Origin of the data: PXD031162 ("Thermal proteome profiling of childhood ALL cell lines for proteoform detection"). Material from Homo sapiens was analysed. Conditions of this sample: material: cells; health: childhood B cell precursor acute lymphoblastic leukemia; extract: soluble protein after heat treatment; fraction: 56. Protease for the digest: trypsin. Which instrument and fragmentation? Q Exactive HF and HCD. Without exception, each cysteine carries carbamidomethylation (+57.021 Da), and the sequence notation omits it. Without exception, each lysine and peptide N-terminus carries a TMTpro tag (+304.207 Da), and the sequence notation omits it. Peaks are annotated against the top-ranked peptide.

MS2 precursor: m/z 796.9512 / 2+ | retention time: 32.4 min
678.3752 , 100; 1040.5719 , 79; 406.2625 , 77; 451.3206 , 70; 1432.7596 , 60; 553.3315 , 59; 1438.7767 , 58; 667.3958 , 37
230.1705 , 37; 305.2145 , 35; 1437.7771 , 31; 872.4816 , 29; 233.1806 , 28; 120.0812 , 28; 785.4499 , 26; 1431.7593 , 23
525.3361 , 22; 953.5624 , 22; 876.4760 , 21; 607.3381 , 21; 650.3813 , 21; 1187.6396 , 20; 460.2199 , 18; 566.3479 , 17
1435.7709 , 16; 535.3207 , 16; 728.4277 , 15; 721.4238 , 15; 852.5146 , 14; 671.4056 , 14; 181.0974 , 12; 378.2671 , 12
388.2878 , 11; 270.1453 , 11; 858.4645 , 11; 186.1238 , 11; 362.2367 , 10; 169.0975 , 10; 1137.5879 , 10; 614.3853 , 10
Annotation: {"120.0812": "imm(F)", "169.0975": "PA internal", "305.2145": "cleaved tag", "378.2671": "a1", "406.2625": "b1", "451.3206": "y1", "525.3361": "a2", "535.3207": "b2-H2O", "553.3315": "b2", "614.3853": "y2", "650.3813": "b3", "671.4056": "y3", "721.4238": "b4", "728.4277": "y4", "785.4499": "y5", "872.4816": "y6", "1040.5719": "y8", "1187.6396": "y9"}
Best hit: TFPASGGGYK
Estimated confidence: 99%
Other possibilities: -
Modified residues: only the fixed ones
Elemental formula: C61[13C]14H115N13[15N]4O20
Error: +1.4 ppm
Cleavages seen: 9 of 9
Protein match: Insulin receptor substrate 2 (IRS2, Q9Y4H2)
Location: 719-728
Taxon: Homo sapiens
Neutral mass: 1591.888 Da
Order not shown by the fragments: none